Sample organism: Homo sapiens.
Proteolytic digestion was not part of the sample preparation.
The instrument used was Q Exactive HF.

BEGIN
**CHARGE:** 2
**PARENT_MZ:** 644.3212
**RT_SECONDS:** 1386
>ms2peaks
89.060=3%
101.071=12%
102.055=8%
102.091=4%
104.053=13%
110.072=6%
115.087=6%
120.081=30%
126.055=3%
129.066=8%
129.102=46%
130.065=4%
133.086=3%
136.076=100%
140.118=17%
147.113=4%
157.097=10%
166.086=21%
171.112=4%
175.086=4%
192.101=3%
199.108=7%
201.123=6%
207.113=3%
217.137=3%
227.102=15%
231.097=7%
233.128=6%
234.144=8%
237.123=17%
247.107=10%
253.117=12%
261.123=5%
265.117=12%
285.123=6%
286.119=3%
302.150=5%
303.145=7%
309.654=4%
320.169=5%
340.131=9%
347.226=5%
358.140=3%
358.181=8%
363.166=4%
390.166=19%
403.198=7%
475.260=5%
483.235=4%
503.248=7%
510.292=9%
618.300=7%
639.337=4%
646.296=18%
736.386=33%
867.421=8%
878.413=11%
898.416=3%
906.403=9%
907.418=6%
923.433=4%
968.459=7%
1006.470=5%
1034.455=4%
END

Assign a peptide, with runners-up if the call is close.
GVYTMPEYLSK
Confidence: 99%
Could also be: nothing close

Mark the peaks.
147.113 [y1] | 234.144 [y2] | 347.226 [y3] | 510.292 [y4] | 639.337 [y5] | 736.386 [y6] | 867.421 [y7] | 968.459 [y8] | 157.097 [b2] | 320.169 [b3] | 302.150 [b3-H2O] | 403.198 [b4-H2O] | 129.102 [a2] | 199.108 [PE-CO internal] | 201.123 [LS internal] | 227.102 [PE internal] | 237.123 [YT-CO internal] | 247.107 [YT-H2O internal] | 265.117 [YT internal] | 340.131 [MPE-H2O internal] | 358.140 [MPE internal] | 390.166 [PEY internal] | 503.248 [PEYL internal] | 102.055 [Imm-E] | 104.053 [Imm-M] | 136.076 [Imm-Y]

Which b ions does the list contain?
b2 and b3.